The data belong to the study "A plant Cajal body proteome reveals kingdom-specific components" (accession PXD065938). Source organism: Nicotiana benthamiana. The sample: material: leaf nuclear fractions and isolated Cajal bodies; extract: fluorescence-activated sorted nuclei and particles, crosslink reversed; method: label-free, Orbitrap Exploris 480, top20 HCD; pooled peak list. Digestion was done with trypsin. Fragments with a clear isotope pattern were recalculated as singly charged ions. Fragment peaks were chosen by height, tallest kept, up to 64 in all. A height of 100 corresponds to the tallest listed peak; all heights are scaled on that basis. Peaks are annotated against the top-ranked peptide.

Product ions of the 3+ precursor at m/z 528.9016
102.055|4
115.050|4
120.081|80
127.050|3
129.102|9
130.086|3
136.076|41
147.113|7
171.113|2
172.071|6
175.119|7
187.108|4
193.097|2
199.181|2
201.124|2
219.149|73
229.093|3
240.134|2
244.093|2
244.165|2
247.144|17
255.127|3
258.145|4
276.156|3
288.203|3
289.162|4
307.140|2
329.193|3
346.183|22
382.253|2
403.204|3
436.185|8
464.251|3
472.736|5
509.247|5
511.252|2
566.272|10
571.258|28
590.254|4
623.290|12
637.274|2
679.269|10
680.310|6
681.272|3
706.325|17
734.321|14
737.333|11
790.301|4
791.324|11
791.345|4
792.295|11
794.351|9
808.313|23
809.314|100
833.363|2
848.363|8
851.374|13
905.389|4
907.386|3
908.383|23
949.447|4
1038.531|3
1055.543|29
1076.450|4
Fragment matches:
175.119 y1+ +R
289.162 y3+ +GG
346.183 y4+ +G
509.247 y5+ +Y
255.127 y5++
566.272 y6+ +G
623.290 y7+ +G
680.310 y8+ +G
737.333 y9+ +G
794.351 y10+ +G
851.374 y11+ +G
571.258 b7+
734.321 b8+ +Y
791.345 b9+ +G
848.363 b10+ +G
905.389 b11+ +G
1076.450 b14+ +GGG
706.325 a8+
172.071 GGG internal
229.093 GGGG internal
244.093 EGG internal
102.055 Imm-E
136.076 Imm-Y
Hits:
- REGGGGGYGGGGGGYGGGR [firm, 99%]
PTMs: none
Calculated mass: 1583.6825 Da
Cleavages seen: 11 of 18
Stretches of unproven order: R1-G7